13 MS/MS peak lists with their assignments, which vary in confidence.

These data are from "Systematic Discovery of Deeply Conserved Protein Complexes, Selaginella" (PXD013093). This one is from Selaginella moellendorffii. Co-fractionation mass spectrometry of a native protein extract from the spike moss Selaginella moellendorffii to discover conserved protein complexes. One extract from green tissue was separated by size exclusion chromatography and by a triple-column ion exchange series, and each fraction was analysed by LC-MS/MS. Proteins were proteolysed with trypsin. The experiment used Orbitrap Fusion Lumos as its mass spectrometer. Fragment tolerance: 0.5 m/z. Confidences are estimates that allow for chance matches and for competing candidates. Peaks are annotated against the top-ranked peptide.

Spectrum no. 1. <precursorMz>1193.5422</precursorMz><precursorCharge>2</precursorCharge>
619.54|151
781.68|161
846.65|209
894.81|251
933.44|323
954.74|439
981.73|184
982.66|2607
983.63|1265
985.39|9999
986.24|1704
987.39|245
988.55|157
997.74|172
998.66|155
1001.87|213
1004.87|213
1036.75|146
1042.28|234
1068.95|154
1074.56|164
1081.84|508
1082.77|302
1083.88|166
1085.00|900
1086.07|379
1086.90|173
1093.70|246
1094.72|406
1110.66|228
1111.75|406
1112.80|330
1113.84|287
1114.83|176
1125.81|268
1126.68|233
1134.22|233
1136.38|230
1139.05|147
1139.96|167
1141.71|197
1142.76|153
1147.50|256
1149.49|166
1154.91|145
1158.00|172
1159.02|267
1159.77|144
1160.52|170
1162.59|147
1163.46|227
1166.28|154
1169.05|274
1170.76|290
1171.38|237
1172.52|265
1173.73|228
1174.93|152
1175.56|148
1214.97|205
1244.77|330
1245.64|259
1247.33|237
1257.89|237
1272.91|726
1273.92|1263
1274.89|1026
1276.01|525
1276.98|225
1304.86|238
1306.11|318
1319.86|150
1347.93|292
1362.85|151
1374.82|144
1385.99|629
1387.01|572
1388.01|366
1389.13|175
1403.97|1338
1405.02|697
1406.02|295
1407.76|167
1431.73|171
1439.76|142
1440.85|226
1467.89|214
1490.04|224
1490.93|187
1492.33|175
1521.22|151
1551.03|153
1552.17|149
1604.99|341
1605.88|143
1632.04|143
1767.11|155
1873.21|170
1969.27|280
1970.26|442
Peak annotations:
982.66	y8
983.63	y8 isotope
985.39	y17²⁺
1081.84	y9
1082.77	y9 isotope
1085.00	y19²⁺
1244.77	y10
1245.64	y10 isotope
1304.86	b12
1385.99	b13-H2O
1403.97	b13
1405.02	b13 isotope
1490.04	y12
1490.93	y12 isotope
1604.99	y13
1605.88	y13 isotope
1969.27	y17
ID: SESLPPGIDNMYVPSDETFMR isolated at M+1
Probability correct: 0.35
Alternative assignments: something else (0.65)

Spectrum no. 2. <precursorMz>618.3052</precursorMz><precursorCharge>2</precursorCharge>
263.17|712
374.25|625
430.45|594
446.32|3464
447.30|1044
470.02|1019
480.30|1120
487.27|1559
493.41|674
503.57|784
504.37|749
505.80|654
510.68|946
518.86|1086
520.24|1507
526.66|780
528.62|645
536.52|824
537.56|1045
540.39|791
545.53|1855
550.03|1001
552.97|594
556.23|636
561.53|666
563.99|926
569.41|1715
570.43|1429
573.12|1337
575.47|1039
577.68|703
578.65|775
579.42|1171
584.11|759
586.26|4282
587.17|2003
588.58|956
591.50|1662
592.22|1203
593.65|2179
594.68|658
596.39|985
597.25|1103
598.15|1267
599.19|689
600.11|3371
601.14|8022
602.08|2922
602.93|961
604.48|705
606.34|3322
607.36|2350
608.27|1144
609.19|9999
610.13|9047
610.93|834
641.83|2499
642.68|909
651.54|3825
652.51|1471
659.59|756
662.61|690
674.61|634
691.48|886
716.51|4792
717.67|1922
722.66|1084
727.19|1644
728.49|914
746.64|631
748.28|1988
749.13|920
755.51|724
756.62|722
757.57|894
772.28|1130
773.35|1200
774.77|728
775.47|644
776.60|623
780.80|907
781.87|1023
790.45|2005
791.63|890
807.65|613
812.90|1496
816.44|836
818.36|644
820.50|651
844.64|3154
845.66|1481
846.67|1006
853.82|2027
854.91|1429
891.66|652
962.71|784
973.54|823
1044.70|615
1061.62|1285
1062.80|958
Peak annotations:
263.17	b2
374.25	b3-H2O
446.32	y4
447.30	y4 isotope
520.24	b4
545.53	y5
609.19	precursor-H2O²⁺
659.59	y6
691.48	b6
716.51	y7
717.67	y7 isotope
773.35	b7-NH3
790.45	b7
791.63	b7 isotope
844.64	y8
845.66	y8 isotope
891.66	b8
962.71	b9
973.54	y9
1044.70	b10-NH3
1061.62	b10
1062.80	b10 isotope
ID: FN[+0.9840]EQGNVTAVR
Probability correct: 0.98

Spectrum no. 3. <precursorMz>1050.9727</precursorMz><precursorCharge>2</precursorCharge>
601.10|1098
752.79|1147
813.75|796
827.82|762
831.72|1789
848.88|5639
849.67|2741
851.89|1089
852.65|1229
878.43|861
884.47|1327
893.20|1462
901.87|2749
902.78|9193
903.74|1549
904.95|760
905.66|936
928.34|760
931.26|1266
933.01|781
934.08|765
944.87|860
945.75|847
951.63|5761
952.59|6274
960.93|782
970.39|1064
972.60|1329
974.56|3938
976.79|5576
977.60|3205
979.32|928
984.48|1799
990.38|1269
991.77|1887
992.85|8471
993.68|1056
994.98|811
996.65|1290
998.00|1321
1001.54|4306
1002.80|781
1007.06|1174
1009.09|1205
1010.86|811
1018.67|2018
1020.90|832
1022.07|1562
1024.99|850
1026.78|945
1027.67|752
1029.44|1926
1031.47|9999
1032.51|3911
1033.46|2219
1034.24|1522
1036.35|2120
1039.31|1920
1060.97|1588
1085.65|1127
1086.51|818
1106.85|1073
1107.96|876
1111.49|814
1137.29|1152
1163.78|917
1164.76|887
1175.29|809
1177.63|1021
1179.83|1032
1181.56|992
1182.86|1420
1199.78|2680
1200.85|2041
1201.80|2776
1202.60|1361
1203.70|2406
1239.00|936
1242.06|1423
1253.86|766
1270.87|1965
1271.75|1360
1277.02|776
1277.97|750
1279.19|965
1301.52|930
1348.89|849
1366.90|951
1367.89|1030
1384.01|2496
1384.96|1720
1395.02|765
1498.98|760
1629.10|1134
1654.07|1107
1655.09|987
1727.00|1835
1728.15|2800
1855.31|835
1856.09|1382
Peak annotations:
813.75	y7-H2O
831.72	y7
902.78	y8
903.74	y8 isotope
905.66	b9-NH3
1018.67	b10-H2O
1179.83	y10
1199.78	b11
1200.85	b11 isotope
1253.86	b12-NH3
1270.87	b12
1271.75	b12 isotope
1277.02	y11-H2O
1366.90	b13-NH3
1384.01	b13
1384.96	b13 isotope
1498.98	b14
1654.07	y15
1655.09	y15 isotope
1727.00	b16
ID: VNYAGNSTN[+0.9840]NYALDEVQEV
Probability correct: 0.30
Alternative assignments: VNYAGN[+0.9840]STNNYALDEVQEV (0.25); VNYAGNSTNN[+0.9840]YALDEVQEV (0.25); VN[+0.9840]YAGNSTNNYALDEVQEV (0.15)
The site of the modification is ambiguous.

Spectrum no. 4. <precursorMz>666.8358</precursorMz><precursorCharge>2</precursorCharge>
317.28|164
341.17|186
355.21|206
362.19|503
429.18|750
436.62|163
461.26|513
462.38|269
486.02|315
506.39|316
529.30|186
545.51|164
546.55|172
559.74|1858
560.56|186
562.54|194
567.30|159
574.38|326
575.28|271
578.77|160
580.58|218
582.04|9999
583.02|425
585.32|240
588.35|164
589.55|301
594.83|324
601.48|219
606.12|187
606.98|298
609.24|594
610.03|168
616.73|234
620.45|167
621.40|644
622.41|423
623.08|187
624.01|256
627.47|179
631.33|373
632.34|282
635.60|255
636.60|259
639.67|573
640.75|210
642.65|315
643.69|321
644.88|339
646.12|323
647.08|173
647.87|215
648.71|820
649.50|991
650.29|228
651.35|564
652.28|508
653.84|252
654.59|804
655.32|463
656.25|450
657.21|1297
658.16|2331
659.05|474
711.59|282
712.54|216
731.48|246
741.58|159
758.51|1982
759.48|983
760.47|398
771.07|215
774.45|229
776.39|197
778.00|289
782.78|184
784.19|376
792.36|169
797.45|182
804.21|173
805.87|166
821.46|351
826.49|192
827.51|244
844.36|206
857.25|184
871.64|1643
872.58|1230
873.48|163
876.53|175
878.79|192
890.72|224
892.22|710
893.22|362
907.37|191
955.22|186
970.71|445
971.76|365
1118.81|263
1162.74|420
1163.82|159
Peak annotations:
362.19	b3
461.26	b4
506.39	y4
559.74	y9²⁺
574.38	b5
621.40	y5
657.21	precursor-H2O²⁺
711.59	b6
758.51	y6
759.48	y6 isotope
871.64	y7
970.71	y8
ID: DVFVLHDETTR isolated at M+1
Probability correct: 0.99

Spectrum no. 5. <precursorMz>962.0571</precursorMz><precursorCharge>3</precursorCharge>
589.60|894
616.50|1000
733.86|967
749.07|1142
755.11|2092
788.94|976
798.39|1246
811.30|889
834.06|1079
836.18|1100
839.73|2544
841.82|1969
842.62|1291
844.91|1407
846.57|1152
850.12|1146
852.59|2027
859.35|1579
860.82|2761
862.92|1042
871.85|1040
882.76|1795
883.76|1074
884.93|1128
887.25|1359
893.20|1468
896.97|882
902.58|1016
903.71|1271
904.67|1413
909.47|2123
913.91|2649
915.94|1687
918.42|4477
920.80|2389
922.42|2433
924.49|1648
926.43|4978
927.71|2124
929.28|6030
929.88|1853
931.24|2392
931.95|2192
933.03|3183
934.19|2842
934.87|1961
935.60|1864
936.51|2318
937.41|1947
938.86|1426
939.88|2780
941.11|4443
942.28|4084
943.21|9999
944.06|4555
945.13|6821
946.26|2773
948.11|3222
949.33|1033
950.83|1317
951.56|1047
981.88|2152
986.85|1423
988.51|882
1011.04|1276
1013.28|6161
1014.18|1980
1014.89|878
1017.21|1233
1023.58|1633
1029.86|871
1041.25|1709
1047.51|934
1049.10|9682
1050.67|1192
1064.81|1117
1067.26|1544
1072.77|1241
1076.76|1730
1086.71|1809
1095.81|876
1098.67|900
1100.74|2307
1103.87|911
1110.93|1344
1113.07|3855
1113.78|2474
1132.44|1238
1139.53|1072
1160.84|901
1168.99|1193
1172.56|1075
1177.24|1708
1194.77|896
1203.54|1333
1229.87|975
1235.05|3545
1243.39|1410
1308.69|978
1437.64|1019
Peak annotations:
859.35	b8
926.43	y8
1013.28	y9 or y18²⁺
1113.07	y20²⁺
1172.56	b22²⁺
1177.24	y21²⁺
ID: GDDQDQEAGDEEEHVESSSPTTFAM[+15.9949]R isolated at M+1
Probability correct: 0.55
Alternative assignments: something else (0.45)

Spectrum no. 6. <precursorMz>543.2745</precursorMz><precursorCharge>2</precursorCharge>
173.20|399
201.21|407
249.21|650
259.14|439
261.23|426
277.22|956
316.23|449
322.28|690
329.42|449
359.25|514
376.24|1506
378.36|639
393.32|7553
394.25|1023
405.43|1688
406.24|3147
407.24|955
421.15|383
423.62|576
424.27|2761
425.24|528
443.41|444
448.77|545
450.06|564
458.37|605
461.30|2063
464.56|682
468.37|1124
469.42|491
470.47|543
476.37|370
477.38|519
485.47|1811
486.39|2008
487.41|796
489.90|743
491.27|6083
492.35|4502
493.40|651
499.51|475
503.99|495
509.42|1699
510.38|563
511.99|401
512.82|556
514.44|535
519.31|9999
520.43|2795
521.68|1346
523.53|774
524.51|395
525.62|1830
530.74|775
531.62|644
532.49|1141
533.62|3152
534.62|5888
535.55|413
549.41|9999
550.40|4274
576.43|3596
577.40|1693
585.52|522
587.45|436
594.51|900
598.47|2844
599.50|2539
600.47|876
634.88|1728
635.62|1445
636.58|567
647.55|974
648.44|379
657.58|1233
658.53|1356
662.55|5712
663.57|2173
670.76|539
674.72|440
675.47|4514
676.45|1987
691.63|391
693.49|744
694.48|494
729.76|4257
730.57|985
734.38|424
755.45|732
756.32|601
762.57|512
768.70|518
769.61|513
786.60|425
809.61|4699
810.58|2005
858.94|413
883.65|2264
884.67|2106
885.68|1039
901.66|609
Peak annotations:
249.21	a2
259.14	b2-H2O
277.22	b2
376.24	y2-NH3
393.32	y2
394.25	y2 isotope
405.43	y6²⁺
406.24	b3-H2O
407.24	b3-H2O isotope
424.27	b3
425.24	b3 isotope
509.42	a4
534.62	precursor-H2O²⁺
549.41	y4
550.40	y4 isotope
576.43	b5-H2O
577.40	b5-H2O isotope
594.51	b5
662.55	y5
663.57	y5 isotope
675.47	b6-H2O
676.45	b6-H2O isotope
693.49	b6
809.61	y6
810.58	y6 isotope
ID: EFFIGVW[+31.9898]R
Probability correct: 0.90

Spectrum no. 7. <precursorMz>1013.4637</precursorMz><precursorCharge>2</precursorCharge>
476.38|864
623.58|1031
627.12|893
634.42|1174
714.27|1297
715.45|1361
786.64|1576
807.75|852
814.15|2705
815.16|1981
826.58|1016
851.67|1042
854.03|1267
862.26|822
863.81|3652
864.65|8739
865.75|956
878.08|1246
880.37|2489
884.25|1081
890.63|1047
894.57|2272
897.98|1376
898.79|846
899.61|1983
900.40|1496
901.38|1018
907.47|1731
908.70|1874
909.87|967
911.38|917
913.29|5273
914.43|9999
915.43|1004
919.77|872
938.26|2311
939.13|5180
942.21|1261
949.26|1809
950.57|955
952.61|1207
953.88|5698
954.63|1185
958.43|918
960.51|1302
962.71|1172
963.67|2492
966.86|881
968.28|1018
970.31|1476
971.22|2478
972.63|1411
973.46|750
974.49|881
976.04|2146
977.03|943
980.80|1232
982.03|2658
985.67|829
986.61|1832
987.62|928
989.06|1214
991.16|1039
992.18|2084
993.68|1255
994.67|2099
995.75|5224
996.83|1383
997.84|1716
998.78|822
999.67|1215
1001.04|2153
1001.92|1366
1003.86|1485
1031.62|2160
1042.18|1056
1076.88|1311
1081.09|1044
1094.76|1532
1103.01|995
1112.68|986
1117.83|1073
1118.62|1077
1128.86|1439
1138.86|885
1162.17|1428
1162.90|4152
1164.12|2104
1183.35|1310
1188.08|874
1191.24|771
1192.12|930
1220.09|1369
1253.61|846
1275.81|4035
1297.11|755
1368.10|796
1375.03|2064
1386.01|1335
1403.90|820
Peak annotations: no assignments
ID: unknown

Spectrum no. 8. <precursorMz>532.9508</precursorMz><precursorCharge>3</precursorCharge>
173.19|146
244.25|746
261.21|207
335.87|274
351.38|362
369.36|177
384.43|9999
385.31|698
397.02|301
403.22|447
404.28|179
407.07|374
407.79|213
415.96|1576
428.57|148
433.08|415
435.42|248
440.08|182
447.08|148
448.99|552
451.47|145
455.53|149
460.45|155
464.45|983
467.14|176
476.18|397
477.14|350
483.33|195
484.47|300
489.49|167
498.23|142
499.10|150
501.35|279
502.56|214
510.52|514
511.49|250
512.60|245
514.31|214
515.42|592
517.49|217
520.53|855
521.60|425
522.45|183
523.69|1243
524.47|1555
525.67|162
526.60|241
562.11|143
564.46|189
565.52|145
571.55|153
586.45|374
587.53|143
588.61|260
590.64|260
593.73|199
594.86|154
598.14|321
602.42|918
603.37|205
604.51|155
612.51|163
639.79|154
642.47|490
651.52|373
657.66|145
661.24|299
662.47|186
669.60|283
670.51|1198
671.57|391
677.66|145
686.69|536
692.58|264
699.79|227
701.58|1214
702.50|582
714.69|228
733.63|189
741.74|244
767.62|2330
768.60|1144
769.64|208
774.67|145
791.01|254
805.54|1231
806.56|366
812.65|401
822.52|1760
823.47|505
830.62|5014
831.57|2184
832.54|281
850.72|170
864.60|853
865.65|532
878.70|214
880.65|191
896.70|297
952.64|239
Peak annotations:
384.43	y7²⁺
415.96	b7²⁺
448.99	y8²⁺
464.45	b8²⁺
484.47	y4-H2O
602.42	b5
603.37	b5 isotope
670.51	y6
671.57	y6 isotope
701.58	b6
702.50	b6 isotope
767.62	y7
768.60	y7 isotope
830.62	b7
831.57	b7 isotope
896.70	y8
ID: KNDPFVEPPAVLDR
Probability correct: 0.99

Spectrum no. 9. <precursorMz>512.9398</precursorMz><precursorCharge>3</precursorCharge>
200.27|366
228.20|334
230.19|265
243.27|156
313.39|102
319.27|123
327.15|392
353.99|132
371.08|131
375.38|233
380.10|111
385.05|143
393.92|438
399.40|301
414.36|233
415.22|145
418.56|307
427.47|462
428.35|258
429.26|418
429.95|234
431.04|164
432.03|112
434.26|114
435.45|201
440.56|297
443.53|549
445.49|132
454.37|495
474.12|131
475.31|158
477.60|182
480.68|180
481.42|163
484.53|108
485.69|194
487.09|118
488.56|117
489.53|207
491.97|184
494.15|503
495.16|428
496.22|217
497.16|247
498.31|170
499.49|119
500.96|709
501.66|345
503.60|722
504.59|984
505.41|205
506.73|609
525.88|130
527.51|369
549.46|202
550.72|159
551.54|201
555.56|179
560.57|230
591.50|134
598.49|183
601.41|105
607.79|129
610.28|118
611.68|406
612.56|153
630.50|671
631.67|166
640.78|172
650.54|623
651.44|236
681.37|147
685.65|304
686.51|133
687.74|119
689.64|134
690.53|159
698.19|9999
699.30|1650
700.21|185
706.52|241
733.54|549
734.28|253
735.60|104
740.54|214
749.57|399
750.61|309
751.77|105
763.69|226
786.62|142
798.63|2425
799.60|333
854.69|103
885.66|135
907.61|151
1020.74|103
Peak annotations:
230.19	a3
429.95	y8²⁺
454.37	b9²⁺
630.50	y6
631.67	y6 isotope
698.19	y13²⁺
733.54	y14²⁺
ID: AAN[+0.9840]GIHNDIIVVGDK
Probability correct: 0.65
Alternative assignments: AANGIHN[+0.9840]DIIVVGDK (0.20)
The site of the modification is ambiguous.

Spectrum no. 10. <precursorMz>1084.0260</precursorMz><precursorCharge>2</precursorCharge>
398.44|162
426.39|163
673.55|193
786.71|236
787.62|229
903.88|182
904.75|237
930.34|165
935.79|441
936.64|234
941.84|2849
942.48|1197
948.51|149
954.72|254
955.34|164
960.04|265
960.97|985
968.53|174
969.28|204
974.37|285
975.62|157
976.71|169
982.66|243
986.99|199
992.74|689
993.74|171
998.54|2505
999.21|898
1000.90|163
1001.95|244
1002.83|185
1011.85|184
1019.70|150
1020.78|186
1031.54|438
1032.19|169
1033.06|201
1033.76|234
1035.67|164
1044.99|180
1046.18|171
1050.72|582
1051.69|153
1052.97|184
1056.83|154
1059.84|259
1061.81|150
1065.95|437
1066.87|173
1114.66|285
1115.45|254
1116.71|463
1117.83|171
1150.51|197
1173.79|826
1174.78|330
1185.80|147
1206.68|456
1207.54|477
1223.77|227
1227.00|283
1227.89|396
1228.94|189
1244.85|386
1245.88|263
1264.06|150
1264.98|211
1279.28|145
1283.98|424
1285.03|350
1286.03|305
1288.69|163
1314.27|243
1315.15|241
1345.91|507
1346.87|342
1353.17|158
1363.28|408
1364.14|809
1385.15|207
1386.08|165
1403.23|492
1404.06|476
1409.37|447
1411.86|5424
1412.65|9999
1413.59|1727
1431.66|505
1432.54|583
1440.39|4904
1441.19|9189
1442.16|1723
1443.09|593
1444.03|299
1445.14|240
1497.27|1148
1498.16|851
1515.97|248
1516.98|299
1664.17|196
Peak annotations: no assignments
ID: no confident match

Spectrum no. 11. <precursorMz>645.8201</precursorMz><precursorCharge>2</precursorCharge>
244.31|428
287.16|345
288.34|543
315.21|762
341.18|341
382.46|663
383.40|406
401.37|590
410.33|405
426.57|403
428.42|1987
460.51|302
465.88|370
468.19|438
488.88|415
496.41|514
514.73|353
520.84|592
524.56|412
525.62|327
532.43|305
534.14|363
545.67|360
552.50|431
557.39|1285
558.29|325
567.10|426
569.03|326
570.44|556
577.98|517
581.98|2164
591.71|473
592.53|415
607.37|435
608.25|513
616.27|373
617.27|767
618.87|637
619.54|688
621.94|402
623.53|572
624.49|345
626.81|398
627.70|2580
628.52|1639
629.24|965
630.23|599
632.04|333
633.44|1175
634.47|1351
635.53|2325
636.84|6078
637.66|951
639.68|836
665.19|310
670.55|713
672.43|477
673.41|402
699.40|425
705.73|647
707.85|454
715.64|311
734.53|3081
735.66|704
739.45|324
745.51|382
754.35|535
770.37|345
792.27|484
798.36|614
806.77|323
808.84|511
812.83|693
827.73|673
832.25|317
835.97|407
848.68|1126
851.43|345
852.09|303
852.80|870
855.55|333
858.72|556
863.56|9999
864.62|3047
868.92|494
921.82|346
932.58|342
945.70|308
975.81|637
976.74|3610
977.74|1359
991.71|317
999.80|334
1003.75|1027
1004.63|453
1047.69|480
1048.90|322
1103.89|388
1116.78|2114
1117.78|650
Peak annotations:
244.31	b3
288.34	y2
315.21	b4
401.37	y3
410.33	b5-H2O
428.42	b5
557.39	b6
558.29	b6 isotope
581.98	y9²⁺
619.54	y4
636.84	precursor-H2O²⁺
672.43	b7
734.53	y5
735.66	y5 isotope
863.56	y6
864.62	y6 isotope
976.74	y7
977.74	y7 isotope
1003.75	b9
1004.63	b9 isotope
1047.69	y8
1116.78	b10
1117.78	b10 isotope
ID: GADALEDW[+31.9898]LIR
Probability correct: 0.90

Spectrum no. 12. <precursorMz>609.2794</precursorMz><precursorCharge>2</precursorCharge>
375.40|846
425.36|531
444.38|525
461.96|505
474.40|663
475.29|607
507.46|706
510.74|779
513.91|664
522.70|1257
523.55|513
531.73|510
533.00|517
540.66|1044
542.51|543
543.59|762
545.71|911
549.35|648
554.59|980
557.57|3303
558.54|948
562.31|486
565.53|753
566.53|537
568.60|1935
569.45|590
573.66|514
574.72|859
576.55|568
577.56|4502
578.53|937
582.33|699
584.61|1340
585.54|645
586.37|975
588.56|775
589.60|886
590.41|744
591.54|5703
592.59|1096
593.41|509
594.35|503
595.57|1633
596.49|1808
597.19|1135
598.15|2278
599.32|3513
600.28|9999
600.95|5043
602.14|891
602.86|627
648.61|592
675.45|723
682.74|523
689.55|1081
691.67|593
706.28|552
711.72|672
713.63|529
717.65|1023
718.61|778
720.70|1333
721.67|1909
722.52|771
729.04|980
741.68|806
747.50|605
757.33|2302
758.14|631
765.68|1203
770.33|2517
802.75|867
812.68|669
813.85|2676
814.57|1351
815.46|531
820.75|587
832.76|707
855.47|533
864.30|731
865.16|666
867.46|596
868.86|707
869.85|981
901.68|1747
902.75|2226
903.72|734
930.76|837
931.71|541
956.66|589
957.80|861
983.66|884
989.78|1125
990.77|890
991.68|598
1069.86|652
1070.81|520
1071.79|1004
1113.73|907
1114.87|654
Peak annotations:
375.40	y3
474.40	y4
598.15	b4-H2O
600.28	precursor-H2O²⁺
747.50	y6-H2O
983.66	y7
ID: M[+15.9949]SW[+31.9898]YQVLDK
Probability correct: 0.75
Alternative assignments: something else (0.25)

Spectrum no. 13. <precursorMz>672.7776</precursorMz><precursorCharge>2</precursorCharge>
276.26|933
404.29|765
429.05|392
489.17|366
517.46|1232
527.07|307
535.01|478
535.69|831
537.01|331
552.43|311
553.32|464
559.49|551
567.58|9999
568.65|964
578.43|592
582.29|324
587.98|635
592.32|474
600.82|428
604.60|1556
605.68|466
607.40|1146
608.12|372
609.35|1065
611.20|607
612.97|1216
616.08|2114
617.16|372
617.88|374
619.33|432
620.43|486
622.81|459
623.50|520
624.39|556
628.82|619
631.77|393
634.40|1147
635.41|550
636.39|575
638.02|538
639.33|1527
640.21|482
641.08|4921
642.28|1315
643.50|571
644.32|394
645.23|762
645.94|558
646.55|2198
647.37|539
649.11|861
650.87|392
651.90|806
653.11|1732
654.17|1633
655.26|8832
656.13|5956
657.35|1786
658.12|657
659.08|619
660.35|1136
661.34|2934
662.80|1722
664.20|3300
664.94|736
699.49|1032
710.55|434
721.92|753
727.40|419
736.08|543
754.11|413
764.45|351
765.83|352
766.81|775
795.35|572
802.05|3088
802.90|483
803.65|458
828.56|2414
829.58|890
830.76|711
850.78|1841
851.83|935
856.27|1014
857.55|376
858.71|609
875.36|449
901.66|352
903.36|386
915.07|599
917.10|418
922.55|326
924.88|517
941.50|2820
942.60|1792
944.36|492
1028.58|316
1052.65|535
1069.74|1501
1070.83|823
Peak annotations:
276.26	b2 or y2
404.29	b3
517.46	b4
535.69	y8²⁺
646.55	b5
647.37	b5 isotope
664.20	precursor-H2O²⁺
699.49	y5
828.56	y6
829.58	y6 isotope
941.50	y7
942.60	y7 isotope
1069.74	y8 or b8
ID: M[+15.9949]QQLEMEM[+31.9898]EK
Probability correct: 0.25
Alternative assignments: M[+15.9949]QQLEM[+31.9898]EMEK (0.10); something else (0.65)
The site of the modification is ambiguous.